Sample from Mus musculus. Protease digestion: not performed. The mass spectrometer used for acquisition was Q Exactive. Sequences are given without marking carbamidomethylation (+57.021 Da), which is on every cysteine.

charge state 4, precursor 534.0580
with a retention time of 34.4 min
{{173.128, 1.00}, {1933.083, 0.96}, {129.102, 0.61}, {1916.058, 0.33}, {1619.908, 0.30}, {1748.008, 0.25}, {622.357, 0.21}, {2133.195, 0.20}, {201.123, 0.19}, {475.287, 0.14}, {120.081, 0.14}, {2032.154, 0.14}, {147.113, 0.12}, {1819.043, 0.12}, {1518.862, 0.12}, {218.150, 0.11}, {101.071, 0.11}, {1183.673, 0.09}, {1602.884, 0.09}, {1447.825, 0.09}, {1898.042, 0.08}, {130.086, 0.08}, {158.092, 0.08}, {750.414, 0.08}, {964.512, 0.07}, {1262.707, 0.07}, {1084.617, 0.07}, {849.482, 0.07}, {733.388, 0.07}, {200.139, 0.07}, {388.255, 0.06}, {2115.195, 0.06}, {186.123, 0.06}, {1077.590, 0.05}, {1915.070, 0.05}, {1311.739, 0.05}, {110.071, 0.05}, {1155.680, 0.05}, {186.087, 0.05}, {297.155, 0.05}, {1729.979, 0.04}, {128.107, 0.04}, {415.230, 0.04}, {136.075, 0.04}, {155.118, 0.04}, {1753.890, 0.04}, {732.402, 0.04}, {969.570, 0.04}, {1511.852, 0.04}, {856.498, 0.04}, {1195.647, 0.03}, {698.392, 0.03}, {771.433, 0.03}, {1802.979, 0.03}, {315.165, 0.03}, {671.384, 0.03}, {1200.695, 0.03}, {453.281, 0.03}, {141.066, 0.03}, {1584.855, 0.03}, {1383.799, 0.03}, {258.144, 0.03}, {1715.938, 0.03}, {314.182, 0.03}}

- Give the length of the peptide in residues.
  Residues: 21.

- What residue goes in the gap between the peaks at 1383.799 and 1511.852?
  The spacing of 128.053 matches glutamine (Q), whose residue mass is 128.059.

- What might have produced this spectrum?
  TVNAKTAGKGKLDVQFSGLAK
How sure: 0.99

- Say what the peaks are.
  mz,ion
101.071,immonium Q
120.081,immonium F
129.102,y_1-H2O
130.086,y_1-NH3
147.113,y_1
158.092,int(NA-CO)
173.128,a_2
186.087,int(NA)
186.123,int(GK)
200.139,y_2-H2O
201.123,b_2
218.150,y_2
258.144,int(SGL)
297.155,b_3-H2O
314.182,int(NAK)
315.165,b_3
388.255,y_4
415.230,int(NAKT)
475.287,y_5
622.357,y_6
732.402,y_7-H2O
733.388,y_7-NH3
750.414,y_7
849.482,y_8
964.512,y_9
1077.590,y_10
1262.707,y_12
1383.799,b_14
1447.825,y_14
1511.852,b_15
1518.862,y_15
1602.884,y_16-NH3
1619.908,y_16
1748.008,y_17
1802.979,b_18
1819.043,y_18
1898.042,b_19-H2O
1915.070,y_19-H2O
1916.058,b_19
1933.083,y_19
2032.154,y_20
2133.195,parent